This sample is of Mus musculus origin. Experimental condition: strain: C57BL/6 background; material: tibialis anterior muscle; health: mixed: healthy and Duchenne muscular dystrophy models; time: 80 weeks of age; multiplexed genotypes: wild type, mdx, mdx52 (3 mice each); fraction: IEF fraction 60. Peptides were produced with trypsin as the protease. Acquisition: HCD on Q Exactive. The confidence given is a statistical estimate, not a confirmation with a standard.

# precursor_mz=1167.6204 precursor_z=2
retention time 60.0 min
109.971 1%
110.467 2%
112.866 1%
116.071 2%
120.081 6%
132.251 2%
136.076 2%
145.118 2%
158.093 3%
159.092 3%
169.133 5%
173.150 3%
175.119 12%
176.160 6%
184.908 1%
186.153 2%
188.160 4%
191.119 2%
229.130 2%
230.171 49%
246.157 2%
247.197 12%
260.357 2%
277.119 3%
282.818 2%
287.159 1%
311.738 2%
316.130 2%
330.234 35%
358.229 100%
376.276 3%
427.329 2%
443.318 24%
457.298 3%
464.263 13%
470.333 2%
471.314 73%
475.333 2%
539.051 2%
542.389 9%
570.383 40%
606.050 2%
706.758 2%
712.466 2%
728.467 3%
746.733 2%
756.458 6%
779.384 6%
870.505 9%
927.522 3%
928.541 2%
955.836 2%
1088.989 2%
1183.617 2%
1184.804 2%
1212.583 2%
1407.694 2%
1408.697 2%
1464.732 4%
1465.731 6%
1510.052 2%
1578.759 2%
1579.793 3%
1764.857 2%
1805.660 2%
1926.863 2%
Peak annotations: y1+ +R (175.119) | y2+ +A (246.157) | y4+ +AF (464.263) | y6+ +WE (779.384) | y12+ (1407.694) | y13+ +G (1464.732) | y14+ +N (1578.759) | y15+ +W (1764.857) | b1+ +[TMT6plex]-Q (358.229) | b2+ +I (471.314) | b3+ +V (570.383) | b4+ +W (756.458) | b5+ +N (870.505) | b6+ +G (927.522) | y1-NH3+ (158.093) | y2-NH3+ (229.130) | a1+ (330.234) | a2+ (443.318) | a3+ (542.389) | a4+ (728.467) | FE internal (277.119) | EW internal (316.130) | Imm-F (120.081) | Imm-W (159.092) | cleaved tag (230.171) | y12+ 13C (1408.697) | y13+ 13C (1465.731)
Rank 1: [TMT6plex]-QIVWNGPVGVFEWEAFAR [secure, 99%]
Modified residues: a TMT 6/10/11-plex tag on the N-terminus
Monoisotopic mass: 2333.2160 Da
Intensity explained: 82%
Backbone bonds with an ion: 10 of 17
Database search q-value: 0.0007
Protein: Phosphoglycerate kinase 1 (Pgk1, P09411)
Residues: 333-350
Protein's organism: Mus musculus
Stretches of unproven order: P7-E12, W13-E14, A15-F16